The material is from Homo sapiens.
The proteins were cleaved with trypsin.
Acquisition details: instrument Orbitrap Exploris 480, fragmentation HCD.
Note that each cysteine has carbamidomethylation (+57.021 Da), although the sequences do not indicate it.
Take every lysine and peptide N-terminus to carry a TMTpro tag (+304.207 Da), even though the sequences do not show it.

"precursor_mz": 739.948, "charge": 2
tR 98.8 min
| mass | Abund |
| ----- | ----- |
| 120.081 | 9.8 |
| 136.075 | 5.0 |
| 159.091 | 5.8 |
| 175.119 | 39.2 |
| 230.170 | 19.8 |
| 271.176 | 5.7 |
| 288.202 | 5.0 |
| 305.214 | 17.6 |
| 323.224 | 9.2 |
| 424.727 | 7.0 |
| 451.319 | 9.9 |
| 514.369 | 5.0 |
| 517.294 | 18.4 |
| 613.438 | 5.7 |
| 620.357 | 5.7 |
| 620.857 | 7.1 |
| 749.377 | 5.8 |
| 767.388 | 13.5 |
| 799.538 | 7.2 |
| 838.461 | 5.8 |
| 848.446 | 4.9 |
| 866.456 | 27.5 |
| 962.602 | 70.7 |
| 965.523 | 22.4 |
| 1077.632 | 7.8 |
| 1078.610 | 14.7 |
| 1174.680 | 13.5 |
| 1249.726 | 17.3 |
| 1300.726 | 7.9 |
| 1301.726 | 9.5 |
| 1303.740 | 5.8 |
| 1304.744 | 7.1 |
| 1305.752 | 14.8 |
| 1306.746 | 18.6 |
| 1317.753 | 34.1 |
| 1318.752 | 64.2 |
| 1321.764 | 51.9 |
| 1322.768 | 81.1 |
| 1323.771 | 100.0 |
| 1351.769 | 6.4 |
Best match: PDYSVVLLLR
Probability correct: 0.99
Molecular formula: C63[13C]7H116N14[15N]2O18
Monoisotopic mass: 1477.8829 Da
Share of listed intensity explained: 36%
Bonds covered: 9 of 9
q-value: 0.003
Protein: Albumin (ALB, P02768)
Neutral mass: 1477.881 Da
Order taken from the database: none
Peaks accounted for: [(175.12, "y(1) +R"), (288.20, "y(2) +L"), (514.37, "y(4) +LL"), (613.44, "y(5) +V"), (799.54, "y(7) +SV"), (962.60, "y(8) +Y"), (1077.63, "y(9) +D"), (517.29, "b(2) +PD"), (767.39, "b(4) +YS"), (866.46, "b(5) +V"), (965.52, "b(6) +V"), (1078.61, "b(7) +L"), (271.18, "y(2)-NH3"), (749.38, "b(4)-H2O"), (848.45, "b(5)-H2O"), (838.46, "a(5)"), (136.08, "immonium Y"), (305.21, "cleaved tag")]